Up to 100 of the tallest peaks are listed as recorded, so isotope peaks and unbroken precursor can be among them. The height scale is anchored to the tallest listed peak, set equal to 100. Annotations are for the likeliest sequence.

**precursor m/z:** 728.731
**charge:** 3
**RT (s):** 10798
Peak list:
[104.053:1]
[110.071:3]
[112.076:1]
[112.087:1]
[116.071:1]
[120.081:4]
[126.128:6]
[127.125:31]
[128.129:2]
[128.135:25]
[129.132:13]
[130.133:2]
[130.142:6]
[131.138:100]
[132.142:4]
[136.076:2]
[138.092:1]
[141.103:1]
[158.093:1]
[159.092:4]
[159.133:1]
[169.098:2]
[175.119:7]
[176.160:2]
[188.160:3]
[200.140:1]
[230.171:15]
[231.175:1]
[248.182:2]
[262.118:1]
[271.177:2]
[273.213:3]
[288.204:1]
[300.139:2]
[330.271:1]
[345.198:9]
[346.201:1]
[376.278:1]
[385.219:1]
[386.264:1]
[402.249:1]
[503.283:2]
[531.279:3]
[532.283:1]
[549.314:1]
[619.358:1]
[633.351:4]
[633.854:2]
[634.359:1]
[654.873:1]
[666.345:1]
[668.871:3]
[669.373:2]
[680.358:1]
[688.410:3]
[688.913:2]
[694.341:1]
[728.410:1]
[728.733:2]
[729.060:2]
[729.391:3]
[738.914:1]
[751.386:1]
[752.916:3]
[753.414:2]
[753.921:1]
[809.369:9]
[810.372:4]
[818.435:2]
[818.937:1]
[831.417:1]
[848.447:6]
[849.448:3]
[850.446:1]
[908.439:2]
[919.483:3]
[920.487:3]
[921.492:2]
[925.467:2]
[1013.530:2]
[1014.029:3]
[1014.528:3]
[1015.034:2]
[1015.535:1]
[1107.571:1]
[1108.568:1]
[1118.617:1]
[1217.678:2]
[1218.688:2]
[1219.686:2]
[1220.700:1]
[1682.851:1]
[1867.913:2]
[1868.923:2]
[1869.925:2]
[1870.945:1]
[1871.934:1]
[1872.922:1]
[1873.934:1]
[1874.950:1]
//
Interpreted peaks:
mz,ion
104.05,imm(M)
112.09,imm(R-NH3)
120.08,imm(F)
126.13,tag reporter
127.13,tag reporter
128.13,tag reporter
128.14,tag reporter
129.13,tag reporter
130.13,tag reporter
130.14,tag reporter
131.14,tag reporter
132.14,tag reporter isotope
136.08,imm(Y)
141.10,int. AP-CO
158.09,y1-NH3
159.09,imm(W)
169.10,int. AP
175.12,y1
230.17,cleaved tag
231.18,cleaved tag isotope
262.12,int. FN
271.18,y2-NH3
288.20,y2
300.14,int. PAM
345.20,b1
346.20,b1 isotope
385.22,y3-NH3
402.25,y3
503.28,a2
531.28,b2
532.28,b2 isotope
549.31,y4
633.35,b6 2+
633.85,b6 2+ isotope
634.36,b6 2+ 2nd isotope
666.35,a3
668.87,b7 2+
669.37,b7 2+ isotope
680.36,y5
688.41,y10 2+
688.91,y10 2+ isotope
694.34,b3
728.73,prec 3+
752.92,b9 2+
753.41,b9 2+ isotope
753.92,b9 2+ 2nd isotope
809.37,b4
810.37,b4 isotope
818.44,b10 2+
818.94,b10 2+ isotope
831.42,y7-NH3
848.45,y7
849.45,y7 isotope
850.45,y7 2nd isotope
908.44,b5
919.48,y8
920.49,y8 isotope
921.49,y8 2nd isotope
First choice: (tmt)-DWYDVK(tmt)APAMFNIR (confidence 99%)
Chemical formula: C96[13C]8H156N22[15N]2O25S
Share of listed intensity explained: 83%
Residues whose order the peaks leave open: P8-A9

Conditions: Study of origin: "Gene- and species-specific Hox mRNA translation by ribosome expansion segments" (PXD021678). Sample species: Mus musculus. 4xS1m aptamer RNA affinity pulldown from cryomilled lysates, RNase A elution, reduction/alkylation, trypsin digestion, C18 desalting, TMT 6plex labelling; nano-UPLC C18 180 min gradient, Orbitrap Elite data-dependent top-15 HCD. Enzyme used for proteolysis: trypsin. Fragmentation was carried out by HCD, with LTQ Orbitrap Elite as the instrument.